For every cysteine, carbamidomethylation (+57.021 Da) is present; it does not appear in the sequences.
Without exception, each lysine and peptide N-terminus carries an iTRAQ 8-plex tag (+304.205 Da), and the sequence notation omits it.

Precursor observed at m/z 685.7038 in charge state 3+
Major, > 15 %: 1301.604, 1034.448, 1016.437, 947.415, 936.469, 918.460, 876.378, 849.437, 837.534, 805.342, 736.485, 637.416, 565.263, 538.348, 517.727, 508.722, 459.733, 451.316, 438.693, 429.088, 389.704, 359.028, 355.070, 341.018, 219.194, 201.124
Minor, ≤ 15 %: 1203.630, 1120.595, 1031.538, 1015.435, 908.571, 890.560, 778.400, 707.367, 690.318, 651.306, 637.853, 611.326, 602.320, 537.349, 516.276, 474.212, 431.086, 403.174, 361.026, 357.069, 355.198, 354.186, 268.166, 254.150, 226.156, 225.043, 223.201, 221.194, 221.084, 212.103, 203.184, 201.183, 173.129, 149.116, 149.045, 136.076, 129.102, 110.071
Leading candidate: S[Phospho]AFDAASLATVVSK
Confidence in the match: 99%
Molecular formula: C74[13C]14H148N21[15N]2O30P
Calculated mass: 2054.0910 Da
Mass error: -0.7 ppm
Intensity explained: 54%
Cleavages seen: 11 of 13
Stretches of unproven order: S1-F3
Fragment ions:
* 451.316 = y1
* 538.348 = y2
* 637.416 = y3
* 736.485 = y4
* 837.534 = y5
* 908.571 = y6
* 690.318 = b3
* 805.342 = b4
* 876.378 = b5
* 947.415 = b6
* 1034.448 = b7
* 890.560 = y6-H2O
* 707.367 = b4-H3PO4
* 778.400 = b5-H3PO4
* 849.437 = b6-H3PO4
* 936.469 = b7-H3PO4
* 1016.437 = b7-H2O
* 1120.595 = b9-H3PO4
* 1301.604 = b10-H2O
* 173.129 = internal SL-CO
* 201.124 = internal SL

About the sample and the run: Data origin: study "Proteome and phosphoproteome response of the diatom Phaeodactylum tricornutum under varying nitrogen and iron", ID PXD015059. The material is from Phaeodactylum tricornutum. Recorded for this sample: material: cells; fraction: fraction 2. Measured on LTQ Orbitrap Velos.